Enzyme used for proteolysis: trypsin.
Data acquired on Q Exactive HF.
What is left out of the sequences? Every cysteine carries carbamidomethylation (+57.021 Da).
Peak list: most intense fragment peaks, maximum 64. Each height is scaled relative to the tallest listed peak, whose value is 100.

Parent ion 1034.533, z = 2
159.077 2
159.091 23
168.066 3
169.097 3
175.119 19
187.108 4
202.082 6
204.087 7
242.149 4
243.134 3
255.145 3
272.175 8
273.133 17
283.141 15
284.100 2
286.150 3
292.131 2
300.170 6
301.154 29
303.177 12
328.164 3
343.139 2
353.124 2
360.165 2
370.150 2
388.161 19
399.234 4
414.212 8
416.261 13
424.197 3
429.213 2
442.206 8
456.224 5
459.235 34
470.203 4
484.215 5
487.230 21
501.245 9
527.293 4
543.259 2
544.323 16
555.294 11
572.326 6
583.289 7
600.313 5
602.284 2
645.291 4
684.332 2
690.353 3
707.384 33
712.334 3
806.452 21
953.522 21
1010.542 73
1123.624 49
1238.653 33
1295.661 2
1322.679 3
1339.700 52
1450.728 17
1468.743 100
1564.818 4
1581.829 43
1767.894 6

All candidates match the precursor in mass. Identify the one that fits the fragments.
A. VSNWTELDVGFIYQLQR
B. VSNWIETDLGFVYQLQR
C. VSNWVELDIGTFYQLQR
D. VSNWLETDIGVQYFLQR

VSNWIETDLGFVYQLQR, labeled B.

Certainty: 99%
Interpreted peaks: 159.091 -> imm. W | 169.097 -> b2-H2O | 175.119 -> y1 | 187.108 -> b2 | 202.082 -> int. SN | 242.149 -> int. QL | 243.134 -> int. IE | 272.175 -> int. WI-CO | 283.141 -> b3-H2O | 286.150 -> y2-NH3 | 292.131 -> int. YQ | 300.170 -> int. WI | 301.154 -> b3 | 303.177 -> y2 | 370.150 -> int. SNW-H2O | 388.161 -> int. SNW | 399.234 -> y3-NH3 | 414.212 -> int. NWI | 416.261 -> y3 | 429.213 -> int. WIE | 459.235 -> a4 | 470.203 -> b4-NH3 | 487.230 -> b4 | 501.245 -> int. SNWI | 527.293 -> y4-NH3 | 543.259 -> int. NWIE | 544.323 -> y4 | 583.289 -> b5-NH3 | 600.313 -> b5 | 690.353 -> y5-NH3 | 707.384 -> y5 | 712.334 -> b6-NH3 | 806.452 -> y6 | 953.522 -> y7 | 1010.542 -> y8 | 1123.624 -> y9 | 1238.653 -> y10 | 1322.679 -> y11-NH3 | 1339.700 -> y11 | 1450.728 -> y12-H2O | 1468.743 -> y12 | 1581.829 -> y13 | 1767.894 -> y14